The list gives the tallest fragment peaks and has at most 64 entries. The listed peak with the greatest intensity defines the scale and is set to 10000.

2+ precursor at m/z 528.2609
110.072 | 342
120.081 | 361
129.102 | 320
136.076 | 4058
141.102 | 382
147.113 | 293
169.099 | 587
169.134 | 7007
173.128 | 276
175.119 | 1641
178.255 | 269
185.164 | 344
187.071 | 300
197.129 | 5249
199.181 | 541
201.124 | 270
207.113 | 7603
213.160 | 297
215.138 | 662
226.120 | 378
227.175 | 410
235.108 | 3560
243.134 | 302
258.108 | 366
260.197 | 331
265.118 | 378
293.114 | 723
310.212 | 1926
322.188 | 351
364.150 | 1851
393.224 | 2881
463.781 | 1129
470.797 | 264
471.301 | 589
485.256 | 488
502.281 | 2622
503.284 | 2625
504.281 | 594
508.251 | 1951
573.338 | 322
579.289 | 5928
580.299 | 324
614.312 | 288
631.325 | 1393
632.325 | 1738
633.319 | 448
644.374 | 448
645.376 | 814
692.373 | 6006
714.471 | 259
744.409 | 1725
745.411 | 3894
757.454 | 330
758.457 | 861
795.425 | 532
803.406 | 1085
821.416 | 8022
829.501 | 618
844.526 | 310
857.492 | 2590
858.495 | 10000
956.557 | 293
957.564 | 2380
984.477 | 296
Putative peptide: AYEIADAFR [0.99]
PTMs: none
Chemical formula: C48H70N12O15
Peak assignments: 120.081 F immonium, 136.076 Y immonium, 175.119 y1, 187.071 internal AD, 207.113 a2, 215.138 internal EI-CO, 235.108 b2, 243.134 internal EI, 258.108 internal ADA, 265.118 internal YE-CO, 293.114 internal YE, 322.188 y2, 364.150 b3, 393.224 y3, 508.251 y4, 579.289 y5, 692.373 y6, 803.406 y7-H2O, 821.416 y7, 984.477 y8

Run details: The sample comes from Moorella thermoacetica ATCC 39073. Sample conditions: strain: ATCC 39073. Digestion: trypsin. The peptide ions were fragmented by HCD; the mass spectrometer was Orbitrap Fusion Lumos.